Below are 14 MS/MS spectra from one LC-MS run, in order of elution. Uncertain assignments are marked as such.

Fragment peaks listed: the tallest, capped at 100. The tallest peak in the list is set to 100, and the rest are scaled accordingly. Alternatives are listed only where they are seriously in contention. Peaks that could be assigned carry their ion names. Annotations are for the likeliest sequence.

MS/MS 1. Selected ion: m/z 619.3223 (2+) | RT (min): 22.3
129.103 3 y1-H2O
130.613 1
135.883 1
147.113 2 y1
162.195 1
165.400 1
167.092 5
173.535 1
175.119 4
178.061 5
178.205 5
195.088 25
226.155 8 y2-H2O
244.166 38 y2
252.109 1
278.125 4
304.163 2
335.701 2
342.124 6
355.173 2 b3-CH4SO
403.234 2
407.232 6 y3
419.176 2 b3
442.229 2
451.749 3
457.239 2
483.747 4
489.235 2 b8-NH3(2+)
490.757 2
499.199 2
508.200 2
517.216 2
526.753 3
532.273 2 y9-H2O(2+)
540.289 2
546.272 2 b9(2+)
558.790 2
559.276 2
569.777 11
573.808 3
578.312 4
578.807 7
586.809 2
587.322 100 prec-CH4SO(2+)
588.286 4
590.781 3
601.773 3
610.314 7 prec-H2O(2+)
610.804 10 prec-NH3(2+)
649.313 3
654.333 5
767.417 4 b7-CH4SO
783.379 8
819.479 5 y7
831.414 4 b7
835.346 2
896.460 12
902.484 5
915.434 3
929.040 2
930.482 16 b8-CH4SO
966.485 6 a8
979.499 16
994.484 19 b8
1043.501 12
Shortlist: {"RM(+15.99)DKVGQYPK": 0.90}
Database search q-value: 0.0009
Precursor neutral mass: 1236.630 Da
Probable second peptide in the scan: GHM(+15.99)LENHVER [z=2] - y1 175.119, b2 195.088, y2 304.163, b3 342.124, y3 403.234, y4 540.289, y5 654.333, y6 783.379, y7 896.460, y8 1043.501

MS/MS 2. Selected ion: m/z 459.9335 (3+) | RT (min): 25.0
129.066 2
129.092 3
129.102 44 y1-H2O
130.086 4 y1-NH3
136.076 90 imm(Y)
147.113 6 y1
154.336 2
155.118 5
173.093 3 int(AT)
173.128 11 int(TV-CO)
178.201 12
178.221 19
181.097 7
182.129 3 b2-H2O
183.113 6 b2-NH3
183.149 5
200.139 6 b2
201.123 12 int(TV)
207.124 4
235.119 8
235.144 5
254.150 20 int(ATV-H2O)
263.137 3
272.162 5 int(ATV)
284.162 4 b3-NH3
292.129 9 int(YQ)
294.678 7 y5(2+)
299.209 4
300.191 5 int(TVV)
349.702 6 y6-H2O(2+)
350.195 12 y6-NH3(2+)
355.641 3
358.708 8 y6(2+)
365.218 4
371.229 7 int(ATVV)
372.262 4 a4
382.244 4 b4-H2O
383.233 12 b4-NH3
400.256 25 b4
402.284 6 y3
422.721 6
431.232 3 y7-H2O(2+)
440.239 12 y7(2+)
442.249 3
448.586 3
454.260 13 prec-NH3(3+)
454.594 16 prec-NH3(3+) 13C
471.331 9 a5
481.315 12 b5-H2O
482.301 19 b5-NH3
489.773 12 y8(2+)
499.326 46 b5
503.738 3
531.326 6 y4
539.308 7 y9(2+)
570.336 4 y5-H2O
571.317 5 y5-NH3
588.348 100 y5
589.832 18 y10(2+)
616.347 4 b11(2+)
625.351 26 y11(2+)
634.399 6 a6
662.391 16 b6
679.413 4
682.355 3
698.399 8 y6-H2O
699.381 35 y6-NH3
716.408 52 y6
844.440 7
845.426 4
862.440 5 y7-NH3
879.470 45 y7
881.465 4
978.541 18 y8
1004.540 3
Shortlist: {"KATVVYQGERVK": 0.99}
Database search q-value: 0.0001
Precursor neutral mass: 1376.779 Da

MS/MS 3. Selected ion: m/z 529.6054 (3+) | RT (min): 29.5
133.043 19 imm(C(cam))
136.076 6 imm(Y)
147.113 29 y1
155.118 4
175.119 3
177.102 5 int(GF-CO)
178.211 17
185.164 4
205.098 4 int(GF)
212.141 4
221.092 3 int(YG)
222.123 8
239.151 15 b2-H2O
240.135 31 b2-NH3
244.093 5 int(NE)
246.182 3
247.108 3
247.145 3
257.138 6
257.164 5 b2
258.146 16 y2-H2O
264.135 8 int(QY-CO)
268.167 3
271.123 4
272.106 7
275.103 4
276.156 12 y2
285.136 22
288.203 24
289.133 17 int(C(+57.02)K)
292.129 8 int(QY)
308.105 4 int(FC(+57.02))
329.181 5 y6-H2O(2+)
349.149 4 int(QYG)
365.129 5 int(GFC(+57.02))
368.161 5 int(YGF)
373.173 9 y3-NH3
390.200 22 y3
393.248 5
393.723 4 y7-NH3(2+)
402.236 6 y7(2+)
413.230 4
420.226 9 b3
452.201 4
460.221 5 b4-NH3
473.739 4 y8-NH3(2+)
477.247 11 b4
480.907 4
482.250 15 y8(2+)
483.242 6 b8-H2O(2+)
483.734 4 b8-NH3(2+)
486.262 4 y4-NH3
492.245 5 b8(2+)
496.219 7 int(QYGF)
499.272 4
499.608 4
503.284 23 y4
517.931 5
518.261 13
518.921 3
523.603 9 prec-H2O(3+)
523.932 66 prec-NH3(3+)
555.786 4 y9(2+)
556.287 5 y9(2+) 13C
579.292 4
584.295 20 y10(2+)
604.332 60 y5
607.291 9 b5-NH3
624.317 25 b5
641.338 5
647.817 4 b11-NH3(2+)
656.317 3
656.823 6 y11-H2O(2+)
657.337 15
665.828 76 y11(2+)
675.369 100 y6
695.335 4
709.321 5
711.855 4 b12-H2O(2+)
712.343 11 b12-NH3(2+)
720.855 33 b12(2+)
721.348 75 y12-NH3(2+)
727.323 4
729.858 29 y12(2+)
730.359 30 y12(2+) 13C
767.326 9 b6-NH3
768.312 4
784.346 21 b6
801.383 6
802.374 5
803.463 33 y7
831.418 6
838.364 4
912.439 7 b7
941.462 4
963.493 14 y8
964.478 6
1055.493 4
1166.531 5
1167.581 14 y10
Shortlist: {"KQYGFC(+57.02)KATLNEK": 0.99}
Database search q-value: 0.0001
Precursor neutral mass: 1585.794 Da

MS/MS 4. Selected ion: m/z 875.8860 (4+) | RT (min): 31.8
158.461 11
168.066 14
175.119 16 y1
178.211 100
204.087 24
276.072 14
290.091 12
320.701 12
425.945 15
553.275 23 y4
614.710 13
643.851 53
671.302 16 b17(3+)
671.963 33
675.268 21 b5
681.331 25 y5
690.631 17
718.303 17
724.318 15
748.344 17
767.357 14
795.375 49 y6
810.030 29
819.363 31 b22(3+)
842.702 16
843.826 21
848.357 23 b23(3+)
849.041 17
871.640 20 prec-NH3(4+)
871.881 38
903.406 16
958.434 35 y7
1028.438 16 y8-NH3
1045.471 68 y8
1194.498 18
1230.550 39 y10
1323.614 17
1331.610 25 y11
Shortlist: {"GWRC(+57.02)DNC(+57.02)RRPGGEPSPEGTTGQSYNQYSQR": 0.90}
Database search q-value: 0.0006
From protein: Fibronectin (FN1, G7N8U7)
Species: Macaca mulatta
Precursor neutral mass: 3499.515 Da

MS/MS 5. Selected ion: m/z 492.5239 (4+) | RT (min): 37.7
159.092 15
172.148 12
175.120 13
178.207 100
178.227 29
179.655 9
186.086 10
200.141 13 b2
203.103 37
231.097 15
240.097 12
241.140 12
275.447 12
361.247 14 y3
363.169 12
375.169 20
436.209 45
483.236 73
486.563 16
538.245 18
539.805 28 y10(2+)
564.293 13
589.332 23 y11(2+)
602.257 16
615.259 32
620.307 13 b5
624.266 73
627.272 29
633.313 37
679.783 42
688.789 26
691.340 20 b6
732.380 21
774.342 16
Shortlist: {"AKEQYAVVGHSSHIVTLK": 0.90}
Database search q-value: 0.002
Precursor neutral mass: 1966.066 Da

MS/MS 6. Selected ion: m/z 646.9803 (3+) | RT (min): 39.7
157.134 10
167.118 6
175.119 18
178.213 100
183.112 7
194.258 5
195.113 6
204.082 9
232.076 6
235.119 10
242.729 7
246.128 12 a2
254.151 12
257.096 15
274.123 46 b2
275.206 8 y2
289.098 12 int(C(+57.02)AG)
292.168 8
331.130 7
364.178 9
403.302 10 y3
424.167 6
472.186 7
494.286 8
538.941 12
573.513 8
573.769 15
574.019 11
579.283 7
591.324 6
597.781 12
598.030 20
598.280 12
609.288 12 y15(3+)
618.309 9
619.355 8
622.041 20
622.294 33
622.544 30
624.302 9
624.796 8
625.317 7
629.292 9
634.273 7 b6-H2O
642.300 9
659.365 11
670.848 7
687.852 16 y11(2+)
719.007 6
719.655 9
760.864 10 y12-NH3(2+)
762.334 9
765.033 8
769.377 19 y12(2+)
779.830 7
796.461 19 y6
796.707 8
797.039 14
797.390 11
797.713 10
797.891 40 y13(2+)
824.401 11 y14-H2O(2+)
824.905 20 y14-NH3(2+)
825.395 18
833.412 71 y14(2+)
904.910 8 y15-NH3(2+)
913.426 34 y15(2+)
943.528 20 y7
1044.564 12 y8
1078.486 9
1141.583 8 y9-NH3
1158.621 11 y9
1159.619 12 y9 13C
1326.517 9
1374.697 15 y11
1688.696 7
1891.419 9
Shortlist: {"LC(+57.02)AGYSENTFTEYKKK": 0.99}
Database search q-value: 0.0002
From protein: Vitamin D-binding protein (GC, F6WR51)
Species: Macaca mulatta
Precursor neutral mass: 1937.919 Da

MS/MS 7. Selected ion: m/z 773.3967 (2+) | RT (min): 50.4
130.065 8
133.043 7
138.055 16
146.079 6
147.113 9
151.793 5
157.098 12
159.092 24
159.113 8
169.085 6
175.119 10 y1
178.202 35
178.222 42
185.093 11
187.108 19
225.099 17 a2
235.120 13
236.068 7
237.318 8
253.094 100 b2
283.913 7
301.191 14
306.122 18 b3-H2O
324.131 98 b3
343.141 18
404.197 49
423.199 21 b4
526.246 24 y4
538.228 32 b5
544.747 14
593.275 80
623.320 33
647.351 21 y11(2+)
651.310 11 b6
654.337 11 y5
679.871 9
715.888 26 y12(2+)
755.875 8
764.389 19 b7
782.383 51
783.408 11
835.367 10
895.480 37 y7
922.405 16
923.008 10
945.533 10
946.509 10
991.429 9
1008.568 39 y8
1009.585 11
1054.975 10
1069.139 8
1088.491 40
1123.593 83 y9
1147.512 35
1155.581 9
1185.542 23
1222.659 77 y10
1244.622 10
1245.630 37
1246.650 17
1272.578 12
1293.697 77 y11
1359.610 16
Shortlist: {"DHAVDLIQKGYMR": 0.99}
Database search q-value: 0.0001
Precursor neutral mass: 1544.779 Da
Probable second peptide in the scan: WSSPPQC(+57.02)EGLPC(+57.02)K [z=2] - y1 147.113, y3 404.197, y8 991.429, y9 1088.491, y10 1185.542, y11 1272.578, y12 1359.610

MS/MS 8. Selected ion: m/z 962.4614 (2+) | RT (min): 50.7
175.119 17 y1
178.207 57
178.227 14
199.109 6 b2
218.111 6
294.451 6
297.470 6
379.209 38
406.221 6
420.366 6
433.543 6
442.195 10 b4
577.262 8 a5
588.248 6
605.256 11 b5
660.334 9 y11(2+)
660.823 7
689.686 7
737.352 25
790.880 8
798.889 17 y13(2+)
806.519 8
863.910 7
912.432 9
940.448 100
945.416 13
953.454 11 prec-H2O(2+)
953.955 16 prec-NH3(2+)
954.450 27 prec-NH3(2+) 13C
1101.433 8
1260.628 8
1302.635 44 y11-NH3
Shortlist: {"TPENYPNGGLIRNYC(+57.02)R": 0.90}
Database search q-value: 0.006
Precursor neutral mass: 1922.908 Da

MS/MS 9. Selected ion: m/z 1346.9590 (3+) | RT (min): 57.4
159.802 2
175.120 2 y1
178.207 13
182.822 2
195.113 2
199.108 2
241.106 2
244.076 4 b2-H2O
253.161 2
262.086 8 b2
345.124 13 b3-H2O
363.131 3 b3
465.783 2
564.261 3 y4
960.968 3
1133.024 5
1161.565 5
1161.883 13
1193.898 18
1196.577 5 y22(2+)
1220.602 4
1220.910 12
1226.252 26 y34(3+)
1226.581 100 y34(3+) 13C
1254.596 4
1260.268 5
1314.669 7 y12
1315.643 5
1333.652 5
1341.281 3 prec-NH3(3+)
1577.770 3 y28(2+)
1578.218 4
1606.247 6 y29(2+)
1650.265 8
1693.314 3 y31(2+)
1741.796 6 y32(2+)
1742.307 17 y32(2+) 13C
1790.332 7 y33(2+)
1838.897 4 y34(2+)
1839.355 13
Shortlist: {"C(+57.02)TTPPPSSGPTYQC(+57.02)LKGTGENYRGDVAVTVSGHTC(+57.02)QR": 0.90}
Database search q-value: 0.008
From protein: Plasminogen (PLG, A0A5F7ZJ53)
Species: Macaca mulatta
Precursor neutral mass: 4037.855 Da

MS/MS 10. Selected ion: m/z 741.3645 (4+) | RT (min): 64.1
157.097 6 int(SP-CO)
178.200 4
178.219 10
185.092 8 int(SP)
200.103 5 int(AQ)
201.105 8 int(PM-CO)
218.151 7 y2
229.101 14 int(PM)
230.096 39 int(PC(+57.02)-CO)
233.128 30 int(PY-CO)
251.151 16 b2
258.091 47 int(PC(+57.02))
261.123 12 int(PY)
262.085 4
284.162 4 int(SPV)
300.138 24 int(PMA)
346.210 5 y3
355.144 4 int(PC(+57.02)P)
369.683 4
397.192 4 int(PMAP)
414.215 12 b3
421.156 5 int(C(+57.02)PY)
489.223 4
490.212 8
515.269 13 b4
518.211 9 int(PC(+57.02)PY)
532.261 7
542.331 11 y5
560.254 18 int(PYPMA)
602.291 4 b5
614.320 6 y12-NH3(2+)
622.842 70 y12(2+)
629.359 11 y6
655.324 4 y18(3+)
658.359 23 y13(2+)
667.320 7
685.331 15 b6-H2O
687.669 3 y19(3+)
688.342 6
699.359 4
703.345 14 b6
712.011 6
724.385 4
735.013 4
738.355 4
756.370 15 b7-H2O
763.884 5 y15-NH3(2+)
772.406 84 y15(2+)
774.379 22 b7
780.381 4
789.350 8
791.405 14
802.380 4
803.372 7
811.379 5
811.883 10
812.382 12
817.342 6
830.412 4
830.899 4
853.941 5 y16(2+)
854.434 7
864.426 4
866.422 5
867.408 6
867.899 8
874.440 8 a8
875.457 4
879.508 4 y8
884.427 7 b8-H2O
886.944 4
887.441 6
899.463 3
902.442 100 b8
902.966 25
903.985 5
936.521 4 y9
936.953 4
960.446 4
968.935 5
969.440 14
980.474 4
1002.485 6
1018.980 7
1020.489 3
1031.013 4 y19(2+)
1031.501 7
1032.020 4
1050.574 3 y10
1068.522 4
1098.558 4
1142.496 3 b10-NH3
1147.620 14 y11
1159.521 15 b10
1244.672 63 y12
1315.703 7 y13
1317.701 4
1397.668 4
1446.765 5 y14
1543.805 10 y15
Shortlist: {"IHYTSTAQPC(+57.02)PYPMAPPNGHLSPVQAK": 0.99}
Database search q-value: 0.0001
Precursor neutral mass: 2961.429 Da

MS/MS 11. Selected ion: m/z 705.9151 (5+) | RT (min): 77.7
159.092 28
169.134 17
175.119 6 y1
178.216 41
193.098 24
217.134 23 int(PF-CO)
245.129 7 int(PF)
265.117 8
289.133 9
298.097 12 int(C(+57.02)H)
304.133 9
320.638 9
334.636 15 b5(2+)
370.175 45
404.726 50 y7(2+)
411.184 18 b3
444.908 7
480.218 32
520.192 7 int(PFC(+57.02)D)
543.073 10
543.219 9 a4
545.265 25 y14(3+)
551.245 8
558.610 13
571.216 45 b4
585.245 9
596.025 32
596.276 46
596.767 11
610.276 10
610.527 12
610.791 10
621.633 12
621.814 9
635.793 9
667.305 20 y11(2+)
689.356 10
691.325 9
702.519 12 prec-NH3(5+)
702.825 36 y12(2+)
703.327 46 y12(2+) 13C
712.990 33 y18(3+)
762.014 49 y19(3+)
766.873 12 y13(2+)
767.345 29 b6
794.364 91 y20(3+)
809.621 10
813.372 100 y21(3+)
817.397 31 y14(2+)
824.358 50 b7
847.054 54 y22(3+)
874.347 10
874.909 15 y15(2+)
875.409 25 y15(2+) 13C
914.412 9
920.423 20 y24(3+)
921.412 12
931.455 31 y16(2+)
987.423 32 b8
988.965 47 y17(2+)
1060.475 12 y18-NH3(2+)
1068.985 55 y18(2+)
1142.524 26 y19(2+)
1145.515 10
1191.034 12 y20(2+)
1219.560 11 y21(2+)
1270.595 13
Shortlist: {"LC(+57.02)HC(+57.02)PVGYTGPFC(+57.02)DLDTKASC(+57.02)YDGRGLSYR": 0.99}
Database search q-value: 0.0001
Precursor neutral mass: 3524.539 Da

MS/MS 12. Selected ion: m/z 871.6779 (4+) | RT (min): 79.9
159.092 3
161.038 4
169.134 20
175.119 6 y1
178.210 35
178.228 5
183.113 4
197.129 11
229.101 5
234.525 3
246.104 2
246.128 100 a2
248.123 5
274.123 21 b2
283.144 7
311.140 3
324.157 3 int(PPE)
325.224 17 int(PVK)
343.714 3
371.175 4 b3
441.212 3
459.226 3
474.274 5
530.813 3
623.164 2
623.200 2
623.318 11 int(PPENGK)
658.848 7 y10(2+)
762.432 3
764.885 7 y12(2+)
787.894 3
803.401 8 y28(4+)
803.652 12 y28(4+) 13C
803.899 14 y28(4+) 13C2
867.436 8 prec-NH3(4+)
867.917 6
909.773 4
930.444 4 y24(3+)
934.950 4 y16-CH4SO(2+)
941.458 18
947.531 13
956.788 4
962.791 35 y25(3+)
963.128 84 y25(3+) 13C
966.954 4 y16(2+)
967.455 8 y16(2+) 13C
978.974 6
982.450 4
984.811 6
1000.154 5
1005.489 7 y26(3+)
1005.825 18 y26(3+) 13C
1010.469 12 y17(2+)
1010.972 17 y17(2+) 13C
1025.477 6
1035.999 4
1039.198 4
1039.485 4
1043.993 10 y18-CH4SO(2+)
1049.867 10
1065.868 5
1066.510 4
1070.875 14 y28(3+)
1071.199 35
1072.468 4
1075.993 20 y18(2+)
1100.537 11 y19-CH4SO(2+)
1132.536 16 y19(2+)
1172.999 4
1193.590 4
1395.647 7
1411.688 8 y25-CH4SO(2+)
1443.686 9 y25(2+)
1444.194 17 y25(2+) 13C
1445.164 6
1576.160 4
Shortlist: {"C(+57.02)LPVKPPENGKIMSGAM(+15.99)EPDREYYFGQVVR": 0.90}
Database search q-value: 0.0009
Precursor neutral mass: 3482.682 Da

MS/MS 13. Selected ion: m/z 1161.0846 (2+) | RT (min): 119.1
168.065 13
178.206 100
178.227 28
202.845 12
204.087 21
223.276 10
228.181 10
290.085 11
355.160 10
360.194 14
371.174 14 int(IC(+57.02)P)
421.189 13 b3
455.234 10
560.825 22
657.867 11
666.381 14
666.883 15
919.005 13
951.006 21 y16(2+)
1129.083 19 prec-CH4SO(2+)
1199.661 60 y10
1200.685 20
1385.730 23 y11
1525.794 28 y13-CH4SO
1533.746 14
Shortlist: {"FIC(+57.02)PLTGM(+15.99)WPINTLKC(+57.02)TPR": 0.60}
Precursor neutral mass: 2320.155 Da

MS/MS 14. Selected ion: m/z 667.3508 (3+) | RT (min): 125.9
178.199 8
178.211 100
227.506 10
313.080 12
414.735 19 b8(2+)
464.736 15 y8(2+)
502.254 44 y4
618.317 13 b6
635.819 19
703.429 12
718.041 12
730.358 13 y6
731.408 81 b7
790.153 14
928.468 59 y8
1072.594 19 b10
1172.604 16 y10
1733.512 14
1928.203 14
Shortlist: {"KADVGFLPPFPTLDPEEK": 0.90}
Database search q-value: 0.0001
Precursor neutral mass: 1999.031 Da

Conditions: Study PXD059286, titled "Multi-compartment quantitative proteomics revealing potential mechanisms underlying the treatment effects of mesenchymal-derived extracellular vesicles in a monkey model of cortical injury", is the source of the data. Source species: Macaca mulatta. Sample conditions: material: depleted plasma; health: cortical injury of primary motor cortex; time: 14 days after injury (before second infusion). Proteins were cut into peptides with trypsin. Recorded with HCD fragmentation (instrument: Orbitrap Fusion Lumos).